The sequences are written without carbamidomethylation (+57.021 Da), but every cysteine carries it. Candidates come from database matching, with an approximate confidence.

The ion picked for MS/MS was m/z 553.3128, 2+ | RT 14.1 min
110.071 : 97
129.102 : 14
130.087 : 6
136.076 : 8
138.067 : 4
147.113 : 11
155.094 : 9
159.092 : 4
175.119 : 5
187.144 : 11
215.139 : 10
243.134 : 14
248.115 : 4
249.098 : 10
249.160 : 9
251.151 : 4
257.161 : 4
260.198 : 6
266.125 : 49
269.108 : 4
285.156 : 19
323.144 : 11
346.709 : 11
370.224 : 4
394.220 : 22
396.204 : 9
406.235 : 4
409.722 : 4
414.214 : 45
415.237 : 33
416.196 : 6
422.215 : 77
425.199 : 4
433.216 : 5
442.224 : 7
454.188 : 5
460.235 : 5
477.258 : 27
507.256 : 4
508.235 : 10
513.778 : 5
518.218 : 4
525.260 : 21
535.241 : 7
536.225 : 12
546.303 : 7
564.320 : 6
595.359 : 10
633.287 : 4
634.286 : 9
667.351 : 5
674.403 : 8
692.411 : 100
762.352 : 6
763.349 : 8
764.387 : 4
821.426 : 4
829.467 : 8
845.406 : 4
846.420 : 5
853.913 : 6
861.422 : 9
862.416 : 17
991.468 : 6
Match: YLHPPTHLK
How sure: 99%
Mods: none
Molecular formula: C53H80N14O12
Calculated monoisotopic mass: 1104.6080 Da
Precursor error: +2.7 ppm
Share of listed intensity explained: 45%
Species: Mus musculus
Precursor neutral mass: 1104.611 Da
Labelled peaks:
110.071 : 97 Imm-H
129.102 : 14 y1-H2O
130.087 : 6 y1-NH3
136.076 : 8 Imm-Y
138.067 : 4 ?
147.113 : 11 y1
155.094 : 9 ?
159.092 : 4 ?
175.119 : 5 ?
187.144 : 11 ?
215.139 : 10 ?
243.134 : 14 ?
248.115 : 4 ?
249.098 : 10 ?
249.160 : 9 a2
251.151 : 4 internal LH
257.161 : 4 ?
260.198 : 6 y2
266.125 : 49 ?
269.108 : 4 ?
285.156 : 19 ?
323.144 : 11 ?
346.709 : 11 y6++
370.224 : 4 ?
394.220 : 22 ?
396.204 : 9 b3-H2O
406.235 : 4 y7-H2O++
409.722 : 4 ?
414.214 : 45 b3
415.237 : 33 y7++
416.196 : 6 ?
422.215 : 77 ?
425.199 : 4 ?
433.216 : 5 ?
442.224 : 7 ?
454.188 : 5 ?
460.235 : 5 ?
477.258 : 27 ?
507.256 : 4 ?
508.235 : 10 ?
513.778 : 5 ?
518.218 : 4 ?
525.260 : 21 ?
535.241 : 7 ?
536.225 : 12 ?
546.303 : 7 internal PPTHL
564.320 : 6 ?
595.359 : 10 y5
633.287 : 4 ?
634.286 : 9 ?
667.351 : 5 ?
674.403 : 8 y6-H2O
692.411 : 100 y6
762.352 : 6 ?
763.349 : 8 ?
764.387 : 4 ?
821.426 : 4 ?
829.467 : 8 y7
845.406 : 4 ?
846.420 : 5 b7
853.913 : 6 ?
861.422 : 9 ?
862.416 : 17 ?
991.468 : 6 ?

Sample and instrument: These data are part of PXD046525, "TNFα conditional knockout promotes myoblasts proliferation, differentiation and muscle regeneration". Material from Mus musculus was analysed. Enzyme used for proteolysis: trypsin. Note that the data were acquired on Orbitrap Exploris 480 with HCD fragmentation.